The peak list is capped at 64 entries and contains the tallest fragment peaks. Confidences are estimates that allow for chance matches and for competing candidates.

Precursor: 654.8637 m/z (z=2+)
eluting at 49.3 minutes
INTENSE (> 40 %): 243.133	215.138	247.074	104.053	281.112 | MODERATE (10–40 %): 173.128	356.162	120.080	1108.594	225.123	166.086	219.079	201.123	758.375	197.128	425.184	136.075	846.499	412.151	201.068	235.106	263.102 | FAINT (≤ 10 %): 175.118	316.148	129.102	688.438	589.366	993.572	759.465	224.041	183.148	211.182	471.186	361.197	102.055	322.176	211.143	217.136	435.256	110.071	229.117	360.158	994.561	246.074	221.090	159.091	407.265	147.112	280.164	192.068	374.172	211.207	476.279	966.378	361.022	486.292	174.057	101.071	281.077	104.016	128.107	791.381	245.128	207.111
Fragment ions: y1+ +R = 175.118 | y4+ +TTV = 476.279 | y5+ +L = 589.366 | y6+ +V = 688.438 | y7+ +A = 759.465 | y8+ +S = 846.499 | y9+ +F = 993.572 | y10+ +D = 1108.594 | b2+ +TV = 201.123 | b3+ +D = 316.148 | a2+ = 173.128 | immonium F = 120.080
Peptide matches:
* TVDFSAVLTTVR (prob. 99%)
Modifications: none; Chemical formula: C58H97N15O19; Precursor mass error: +3.3 ppm; Explained intensity: 18%; Bond coverage: 8 of 11; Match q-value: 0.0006; Precursor neutral mass: 1307.713 Da

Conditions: The peptides come from proteins digested with trypsin. Data acquired on Q Exactive HF.